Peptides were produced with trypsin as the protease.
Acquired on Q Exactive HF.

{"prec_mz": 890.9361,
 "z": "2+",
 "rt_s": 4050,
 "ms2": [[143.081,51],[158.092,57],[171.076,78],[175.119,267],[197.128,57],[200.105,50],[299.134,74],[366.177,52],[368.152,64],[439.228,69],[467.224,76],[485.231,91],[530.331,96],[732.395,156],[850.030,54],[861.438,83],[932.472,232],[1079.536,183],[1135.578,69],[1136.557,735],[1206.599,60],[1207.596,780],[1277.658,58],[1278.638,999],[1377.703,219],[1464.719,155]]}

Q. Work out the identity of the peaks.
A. {"y_1": 175.119, "y_4": 530.331, "y_6": 732.395, "y_7": 861.438, "y_8": 932.472, "y_9": 1079.536, "y_10": 1136.557, "y_11": 1207.596, "y_12": 1278.638, "y_13": 1377.703, "y_14": 1464.719, "y_1-NH3": 158.092, "b_4-H2O": 299.134, "b_6-H2O": 485.231, "internal AA": 143.081, "internal AAG": 200.105}

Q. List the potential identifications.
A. AGSTSVAAGFAQ(deam)SDELIR [0.99]

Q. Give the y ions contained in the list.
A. y1, y4, y6, y7, y8, y9, y10, y11, y12, y13 and y14.